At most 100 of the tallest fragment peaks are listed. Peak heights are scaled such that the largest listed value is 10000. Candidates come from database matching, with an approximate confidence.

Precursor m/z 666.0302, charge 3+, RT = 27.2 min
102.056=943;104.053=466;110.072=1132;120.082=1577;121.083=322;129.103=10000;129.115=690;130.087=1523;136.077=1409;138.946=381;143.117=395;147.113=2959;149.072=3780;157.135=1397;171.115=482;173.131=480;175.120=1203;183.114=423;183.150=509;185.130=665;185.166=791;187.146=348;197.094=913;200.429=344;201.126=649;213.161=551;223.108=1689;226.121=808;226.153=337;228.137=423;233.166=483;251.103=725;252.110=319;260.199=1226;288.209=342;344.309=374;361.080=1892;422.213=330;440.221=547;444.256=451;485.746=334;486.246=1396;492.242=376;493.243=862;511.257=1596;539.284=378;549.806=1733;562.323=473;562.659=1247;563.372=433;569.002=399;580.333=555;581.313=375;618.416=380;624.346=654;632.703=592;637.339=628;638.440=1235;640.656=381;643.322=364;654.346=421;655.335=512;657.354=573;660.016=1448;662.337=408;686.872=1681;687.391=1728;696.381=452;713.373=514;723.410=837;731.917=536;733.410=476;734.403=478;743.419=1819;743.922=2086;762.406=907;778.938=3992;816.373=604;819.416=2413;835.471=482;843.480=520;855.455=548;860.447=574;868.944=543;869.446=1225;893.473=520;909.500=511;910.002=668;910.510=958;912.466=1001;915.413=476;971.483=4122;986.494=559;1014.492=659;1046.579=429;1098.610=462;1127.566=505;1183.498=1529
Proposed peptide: VN(-17.03)DKALVVTADREENVIK
P(correct): 70%
Neutral mass: 1995.069 Da
What each peak is: imm E at 102.06 | y1-H2O at 129.10 | imm R at 129.12 | y1-NH3 at 130.09 | y1 at 147.11 | b2 at 197.09 | y2 at 260.20 | b4-H2O at 422.21 | b4 at 440.22 | y7²⁺ at 444.26 | b5-H2O at 493.24 | b5 at 511.26 | b6 at 624.35 | y11²⁺ at 637.34 | parent-H2O³⁺ at 660.02 | y12²⁺ at 686.87 | y6-H2O at 713.37 | b7 at 723.41 | y13-H2O²⁺ at 734.40 | y13²⁺ at 743.42 | y13²⁺ M+1 at 743.92 | b14²⁺ at 762.41 | y14²⁺ at 778.94 | b15²⁺ at 819.42 | b16-NH3²⁺ at 860.45 | b16²⁺ at 868.94

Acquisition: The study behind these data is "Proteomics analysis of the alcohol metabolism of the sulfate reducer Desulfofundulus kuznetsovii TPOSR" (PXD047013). Sample organism: Desulfofundulus sp. TPOSR. Sample details: strain: TPOSR (DSM 110707); genome: GCF_011393055.1; material: cells; treatment: lactate (20 mM) as electron donor; time: mid-exponential phase. Cleaved with trypsin. Mass spectrometer Orbitrap Exploris 480, fragmentation HCD.